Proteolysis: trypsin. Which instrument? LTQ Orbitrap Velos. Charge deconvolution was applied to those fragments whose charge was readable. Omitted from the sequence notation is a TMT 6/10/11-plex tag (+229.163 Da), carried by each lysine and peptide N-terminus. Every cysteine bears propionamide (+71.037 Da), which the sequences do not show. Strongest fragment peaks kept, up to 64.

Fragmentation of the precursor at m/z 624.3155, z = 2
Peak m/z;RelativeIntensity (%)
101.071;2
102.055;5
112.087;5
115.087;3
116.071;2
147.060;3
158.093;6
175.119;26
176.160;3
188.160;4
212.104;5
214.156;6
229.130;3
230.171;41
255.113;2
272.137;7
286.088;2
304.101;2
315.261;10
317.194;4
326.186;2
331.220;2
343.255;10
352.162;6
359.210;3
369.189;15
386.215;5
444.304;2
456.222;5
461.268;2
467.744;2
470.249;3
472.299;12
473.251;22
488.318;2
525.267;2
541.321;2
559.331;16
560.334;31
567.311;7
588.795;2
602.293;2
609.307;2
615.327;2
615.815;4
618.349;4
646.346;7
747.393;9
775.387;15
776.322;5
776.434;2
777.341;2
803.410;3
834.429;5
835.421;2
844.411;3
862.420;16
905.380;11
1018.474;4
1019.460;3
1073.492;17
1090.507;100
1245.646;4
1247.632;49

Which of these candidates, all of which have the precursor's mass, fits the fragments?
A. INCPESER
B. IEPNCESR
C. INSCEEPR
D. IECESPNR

Answer D: IECESPNR.

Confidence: 99%
Peak labels: 1247.632 (p); 230.171 (whole tag); 175.119 (y1); 473.251 (y4); 862.420 (b5); 775.387 (b4); 369.189 (y3-NH3); 472.299 (b2); 905.380 (y7); 315.261 (a1); 343.255 (b1); 747.393 (a4); 646.346 (b3); 272.137 (y2-NH3); 158.093 (y1-NH3); 456.222 (y4-NH3); 112.087 (immonium R-NH3); 834.429 (a5); 102.055 (immonium E); 386.215 (y3); 618.349 (a3); 844.411 (b5-H2O); 602.293 (y5); 444.304 (a2)